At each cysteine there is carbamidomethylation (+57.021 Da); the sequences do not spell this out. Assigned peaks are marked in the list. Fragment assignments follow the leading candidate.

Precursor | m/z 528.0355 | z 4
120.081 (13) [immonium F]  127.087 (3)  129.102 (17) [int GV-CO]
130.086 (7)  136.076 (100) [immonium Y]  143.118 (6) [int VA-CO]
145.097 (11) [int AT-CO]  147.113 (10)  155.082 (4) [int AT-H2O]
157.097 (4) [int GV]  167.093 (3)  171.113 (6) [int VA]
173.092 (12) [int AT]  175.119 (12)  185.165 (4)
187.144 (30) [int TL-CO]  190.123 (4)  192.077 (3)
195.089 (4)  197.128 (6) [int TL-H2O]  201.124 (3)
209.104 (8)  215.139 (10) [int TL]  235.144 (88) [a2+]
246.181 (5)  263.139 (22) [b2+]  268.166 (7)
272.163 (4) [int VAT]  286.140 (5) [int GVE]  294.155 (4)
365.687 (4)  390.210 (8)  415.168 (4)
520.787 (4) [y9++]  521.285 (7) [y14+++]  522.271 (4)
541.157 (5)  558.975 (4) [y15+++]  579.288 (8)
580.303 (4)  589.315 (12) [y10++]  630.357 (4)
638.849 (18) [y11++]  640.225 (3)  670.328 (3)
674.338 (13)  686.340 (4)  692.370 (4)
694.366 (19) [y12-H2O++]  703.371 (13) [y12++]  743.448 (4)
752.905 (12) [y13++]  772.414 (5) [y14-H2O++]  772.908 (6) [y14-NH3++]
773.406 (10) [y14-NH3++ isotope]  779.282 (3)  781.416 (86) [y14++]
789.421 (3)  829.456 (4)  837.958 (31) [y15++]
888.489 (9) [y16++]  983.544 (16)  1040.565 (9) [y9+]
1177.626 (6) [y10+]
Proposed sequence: YVATLGVEVHPLVFHTNRG (prob. 0.99)
PTMs: none
Share of listed intensity explained: 77%
Organism: Homo sapiens
Order not fixed by the main ion series: Y1-V2, P11-G19

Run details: The sample is from Homo sapiens. Sample details: run type: fraction series; strain: HEK293; material: cells; dose: 250 µg peptide; fraction: 06. MS2 fragmentation method: HCD.